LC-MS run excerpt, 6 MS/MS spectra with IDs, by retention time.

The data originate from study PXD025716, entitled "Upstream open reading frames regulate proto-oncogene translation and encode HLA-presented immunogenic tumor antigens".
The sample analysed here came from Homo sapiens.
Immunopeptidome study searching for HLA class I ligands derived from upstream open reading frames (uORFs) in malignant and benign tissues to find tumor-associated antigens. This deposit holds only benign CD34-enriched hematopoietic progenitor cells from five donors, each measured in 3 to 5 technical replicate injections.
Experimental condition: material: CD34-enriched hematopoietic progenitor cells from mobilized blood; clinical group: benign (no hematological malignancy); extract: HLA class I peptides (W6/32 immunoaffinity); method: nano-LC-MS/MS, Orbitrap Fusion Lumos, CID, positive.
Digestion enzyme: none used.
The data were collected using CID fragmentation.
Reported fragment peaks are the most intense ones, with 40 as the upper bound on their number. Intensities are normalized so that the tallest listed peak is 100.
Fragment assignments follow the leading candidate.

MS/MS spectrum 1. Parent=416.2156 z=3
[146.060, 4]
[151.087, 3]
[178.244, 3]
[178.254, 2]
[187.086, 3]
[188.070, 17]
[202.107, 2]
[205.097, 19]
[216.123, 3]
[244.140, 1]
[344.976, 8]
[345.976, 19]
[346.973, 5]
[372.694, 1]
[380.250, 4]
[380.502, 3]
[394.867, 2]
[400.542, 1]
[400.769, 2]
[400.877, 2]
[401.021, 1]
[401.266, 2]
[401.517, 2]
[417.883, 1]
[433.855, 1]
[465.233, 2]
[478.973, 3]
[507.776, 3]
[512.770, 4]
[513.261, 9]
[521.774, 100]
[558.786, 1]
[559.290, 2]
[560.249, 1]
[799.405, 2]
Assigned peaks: y1 205.097 | b2 244.140 | b7^2 465.233 | b8^2 521.774 | y1-H2O 187.086 | b8-H2O^2 512.770 | b8-NH3^2 513.261
ID: RSKNQEWLW
Assignment confidence: probable
Elemental formula: C57H83N17O15; Bonds covered: 3 of 8; Protein: Aryl hydrocarbon receptor nuclear translocator (ARNT, P27540); Position in protein: 430-438; Precursor neutral mass: 1245.625 Da

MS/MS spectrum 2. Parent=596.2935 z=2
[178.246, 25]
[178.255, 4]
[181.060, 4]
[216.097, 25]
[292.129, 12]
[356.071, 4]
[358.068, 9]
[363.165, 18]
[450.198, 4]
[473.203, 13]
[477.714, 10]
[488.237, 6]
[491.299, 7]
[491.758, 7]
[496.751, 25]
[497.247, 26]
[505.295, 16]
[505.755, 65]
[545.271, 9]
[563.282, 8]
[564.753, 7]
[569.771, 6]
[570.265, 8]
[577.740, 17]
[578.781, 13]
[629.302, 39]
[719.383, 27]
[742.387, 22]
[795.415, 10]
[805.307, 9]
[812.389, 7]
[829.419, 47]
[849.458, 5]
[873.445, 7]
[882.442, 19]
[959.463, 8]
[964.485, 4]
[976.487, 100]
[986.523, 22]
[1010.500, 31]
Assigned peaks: y3 473.203 | y4 629.302 | y5 742.387 | y6 829.419 | y7 976.487 | b2 216.097 | b3 363.165 | b4 450.198 | b5 563.282 | b6 719.383 | b7 882.442 | b8 1010.500 | b8^2 505.755 | y2-H2O 292.129 | y6-NH3 812.389 | y7-NH3 959.463 | b5-H2O 545.271 | b8-H2O^2 496.751 | b8-NH3^2 497.247
ID: SQFSIRYQY
Assignment confidence: secure
Elemental formula: C55H78N14O16; Bonds covered: 7 of 8; Protein: Phosphatidylinositol 4-phosphate 3-kinase C2 domain-containing subunit beta (PIK3C2B, O00750); Position in protein: 965-973; Precursor neutral mass: 1190.572 Da

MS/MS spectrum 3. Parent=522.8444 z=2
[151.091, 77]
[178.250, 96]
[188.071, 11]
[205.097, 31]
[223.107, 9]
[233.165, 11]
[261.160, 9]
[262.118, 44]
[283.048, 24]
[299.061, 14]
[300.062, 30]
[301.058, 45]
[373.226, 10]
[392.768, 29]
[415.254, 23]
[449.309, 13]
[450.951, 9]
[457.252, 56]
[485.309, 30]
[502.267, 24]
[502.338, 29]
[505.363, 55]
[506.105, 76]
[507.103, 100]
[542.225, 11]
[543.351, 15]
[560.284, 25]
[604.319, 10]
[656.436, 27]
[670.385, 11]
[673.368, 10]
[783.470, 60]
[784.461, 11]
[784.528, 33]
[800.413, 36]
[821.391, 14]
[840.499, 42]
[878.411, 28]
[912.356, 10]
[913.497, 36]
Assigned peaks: y4 415.254 | y5 543.351 | y6 656.436 | y7 784.528 | y7^2 392.768 | y8^2 449.309 | b2 261.160 | b4 502.338 | b4-NH3 485.309 | a2 233.165
ID: FLKIKPVSL
Assignment confidence: secure
Elemental formula: C52H89N11O11; Bonds covered: 5 of 8; Protein: Lymphocyte antigen 75 (LY75, O60449); Position in protein: 963-971; Precursor neutral mass: 1043.674 Da
Probably co-isolated: KLMETSMGF (2+), giving y2 223.107 | b3 373.226 | b4 502.267 | y5 542.225 | b7 821.391 | b8 878.411

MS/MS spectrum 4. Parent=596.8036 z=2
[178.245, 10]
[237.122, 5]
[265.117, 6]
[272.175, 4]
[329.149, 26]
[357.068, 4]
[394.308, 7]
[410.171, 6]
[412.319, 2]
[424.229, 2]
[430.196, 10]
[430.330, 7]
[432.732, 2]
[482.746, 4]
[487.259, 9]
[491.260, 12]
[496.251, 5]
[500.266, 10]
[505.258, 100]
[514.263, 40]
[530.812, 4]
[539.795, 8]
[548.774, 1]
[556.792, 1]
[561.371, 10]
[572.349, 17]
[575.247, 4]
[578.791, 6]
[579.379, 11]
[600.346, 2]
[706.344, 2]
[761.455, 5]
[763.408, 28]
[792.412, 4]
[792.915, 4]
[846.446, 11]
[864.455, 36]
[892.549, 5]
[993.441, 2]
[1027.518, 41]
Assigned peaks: y2 329.149 | y3 430.196 | y5 706.344 | b4 487.259 | b5 600.346 | b6 763.408 | b7 864.455 | b7^2 432.732 | b8 1027.518 | b8^2 514.263 | y4-H2O 575.247 | b7-H2O 846.446 | b8-H2O^2 505.258 | a5 572.349 | int(YT-CO) 237.122 | int(YT) 265.117
ID: RTTQIYTYF
Assignment confidence: secure
Elemental formula: C56H81N13O16; Bonds covered: 5 of 8; Protein: Translocation protein SEC63 homolog (SEC63, Q9UGP8); Position in protein: 226-234; Precursor neutral mass: 1191.593 Da

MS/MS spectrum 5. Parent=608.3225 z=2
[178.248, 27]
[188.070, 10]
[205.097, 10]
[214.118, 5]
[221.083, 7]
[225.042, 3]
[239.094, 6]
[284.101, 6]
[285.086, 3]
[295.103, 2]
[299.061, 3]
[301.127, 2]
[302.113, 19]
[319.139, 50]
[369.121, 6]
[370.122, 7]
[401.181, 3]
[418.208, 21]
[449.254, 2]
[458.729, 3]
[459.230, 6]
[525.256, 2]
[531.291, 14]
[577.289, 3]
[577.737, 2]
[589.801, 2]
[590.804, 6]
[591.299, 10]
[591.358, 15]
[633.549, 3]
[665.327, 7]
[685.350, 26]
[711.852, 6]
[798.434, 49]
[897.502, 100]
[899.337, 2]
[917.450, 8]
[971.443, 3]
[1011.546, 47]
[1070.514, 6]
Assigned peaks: y1 205.097 | y2 319.139 | y3 418.208 | y4 531.291 | b6 685.350 | b7 798.434 | b8 897.502 | b8^2 449.254 | b9 1011.546 | y2-H2O 301.127 | y2-NH3 302.113 | y3-NH3 401.181 | y8-NH3 971.443 | y9-NH3 1070.514 | int(VN) 214.118
ID: KVNDDIIVNW
Assignment confidence: probable
Elemental formula: C55H86N14O17; Bonds covered: 4 of 9; Protein: Plastin-2 (LCP1, P13796); Position in protein: 515-524; Precursor neutral mass: 1214.630 Da

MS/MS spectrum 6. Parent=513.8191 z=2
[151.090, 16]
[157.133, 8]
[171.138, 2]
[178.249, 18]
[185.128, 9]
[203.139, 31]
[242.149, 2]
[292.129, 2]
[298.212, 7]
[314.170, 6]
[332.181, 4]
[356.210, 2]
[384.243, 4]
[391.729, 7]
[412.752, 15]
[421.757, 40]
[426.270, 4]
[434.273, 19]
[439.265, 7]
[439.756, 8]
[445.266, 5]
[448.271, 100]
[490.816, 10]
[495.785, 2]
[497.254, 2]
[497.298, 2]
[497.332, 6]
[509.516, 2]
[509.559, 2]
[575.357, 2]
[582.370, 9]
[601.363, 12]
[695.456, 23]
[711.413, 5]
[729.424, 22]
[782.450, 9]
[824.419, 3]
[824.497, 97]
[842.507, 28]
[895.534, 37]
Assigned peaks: y2 203.139 | y3 332.181 | y4 445.266 | y5 601.363 | y6 729.424 | y7 842.507 | y7^2 421.757 | b2 185.128 | b3 298.212 | b4 426.270 | b5 582.370 | b6 695.456 | b7 824.497 | b7^2 412.752 | b8 895.534 | b8^2 448.271 | y3-H2O 314.170 | y6-H2O 711.413 | y6-H2O^2 356.210 | b8-H2O^2 439.265 | b8-NH3^2 439.756 | a2 157.133 | int(LQ) 242.149
ID: ALLQRLEAL
Assignment confidence: secure
Elemental formula: C46H83N13O13; Bonds covered: 7 of 8; Protein: GSK3B-interacting protein (GSKIP, Q9P0R6); Position in protein: 125-133; Precursor neutral mass: 1025.624 Da